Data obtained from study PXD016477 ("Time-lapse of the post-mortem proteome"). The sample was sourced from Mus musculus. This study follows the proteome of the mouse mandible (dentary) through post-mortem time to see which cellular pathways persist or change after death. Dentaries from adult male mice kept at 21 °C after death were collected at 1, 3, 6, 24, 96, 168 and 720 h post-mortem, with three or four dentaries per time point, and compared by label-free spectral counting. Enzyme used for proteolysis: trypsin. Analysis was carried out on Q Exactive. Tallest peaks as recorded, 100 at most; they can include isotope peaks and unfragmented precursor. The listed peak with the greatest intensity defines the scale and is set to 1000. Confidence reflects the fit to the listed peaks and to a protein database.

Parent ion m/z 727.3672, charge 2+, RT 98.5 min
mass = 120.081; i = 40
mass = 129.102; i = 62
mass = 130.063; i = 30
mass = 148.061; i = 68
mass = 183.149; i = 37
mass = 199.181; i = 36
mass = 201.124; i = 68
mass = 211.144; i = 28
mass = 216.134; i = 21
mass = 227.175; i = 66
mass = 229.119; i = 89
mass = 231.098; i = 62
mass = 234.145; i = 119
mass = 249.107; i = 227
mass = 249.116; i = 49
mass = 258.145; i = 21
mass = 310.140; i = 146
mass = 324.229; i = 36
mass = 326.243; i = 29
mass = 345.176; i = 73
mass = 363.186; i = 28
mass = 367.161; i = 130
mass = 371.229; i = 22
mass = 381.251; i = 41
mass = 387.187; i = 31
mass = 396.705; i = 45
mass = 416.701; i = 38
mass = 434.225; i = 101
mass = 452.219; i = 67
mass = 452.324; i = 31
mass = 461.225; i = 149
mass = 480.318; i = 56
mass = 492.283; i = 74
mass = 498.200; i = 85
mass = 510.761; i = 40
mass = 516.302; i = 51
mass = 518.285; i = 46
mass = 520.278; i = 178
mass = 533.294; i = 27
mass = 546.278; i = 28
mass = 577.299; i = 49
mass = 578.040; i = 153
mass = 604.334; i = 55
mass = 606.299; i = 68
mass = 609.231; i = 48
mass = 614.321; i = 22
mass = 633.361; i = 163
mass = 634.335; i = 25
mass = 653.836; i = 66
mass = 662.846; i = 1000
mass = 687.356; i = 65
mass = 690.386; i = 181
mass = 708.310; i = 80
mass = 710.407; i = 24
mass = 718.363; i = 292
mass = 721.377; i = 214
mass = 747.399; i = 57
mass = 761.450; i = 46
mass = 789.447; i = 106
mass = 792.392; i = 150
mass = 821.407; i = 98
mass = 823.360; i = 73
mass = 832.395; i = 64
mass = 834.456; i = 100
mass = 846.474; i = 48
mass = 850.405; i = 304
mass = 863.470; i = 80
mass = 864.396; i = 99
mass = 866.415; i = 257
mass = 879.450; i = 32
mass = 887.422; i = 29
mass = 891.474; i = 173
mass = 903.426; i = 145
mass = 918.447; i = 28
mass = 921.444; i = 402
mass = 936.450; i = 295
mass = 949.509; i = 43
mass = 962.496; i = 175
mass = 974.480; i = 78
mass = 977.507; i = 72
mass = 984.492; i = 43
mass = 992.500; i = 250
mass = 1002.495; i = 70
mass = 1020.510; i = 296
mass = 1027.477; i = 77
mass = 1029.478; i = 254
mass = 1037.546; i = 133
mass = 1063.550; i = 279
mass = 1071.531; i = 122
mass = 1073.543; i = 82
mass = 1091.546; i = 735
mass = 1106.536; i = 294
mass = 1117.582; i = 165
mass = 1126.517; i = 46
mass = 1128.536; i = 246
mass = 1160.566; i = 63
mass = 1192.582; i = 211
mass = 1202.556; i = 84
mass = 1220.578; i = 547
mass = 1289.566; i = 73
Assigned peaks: 234.145: y2, 363.186: y3, 434.225: y4, 533.294: y5, 604.334: y6, 974.480: y10, 1071.531: y11, 614.321: y12++, 662.846: y13++, 850.405: b8, 921.444: b9, 461.225: b9++, 1020.510: b10, 510.761: b10++, 1091.546: b11, 546.278: b11++, 129.102: y1-H2O, 216.134: y2-H2O, 345.176: y3-H2O, 653.836: y13-H2O++, 606.299: b6-H2O, 832.395: b8-H2O, 416.701: b8-H2O++, 903.426: b9-H2O, 452.219: b9-H2O++, 1002.495: b10-H2O, 1073.543: b11-H2O, 1063.550: a11, 718.363: prec-H2O++, 387.187: internal-VAES
Best match: EPRPSGPEAVAESK (99%)
Molecular formula: C61H100N18O23
Theoretical neutral mass: 1452.7209 Da
Mass error: -0.7 ppm
Bond coverage: 9 of 13
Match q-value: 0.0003
Protein match: Periaxin (Prx, O55103)
Protein positions: 402-415
Species: Mus musculus
Neutral mass: 1452.720 Da
Cleavage: one end was not made by the enzyme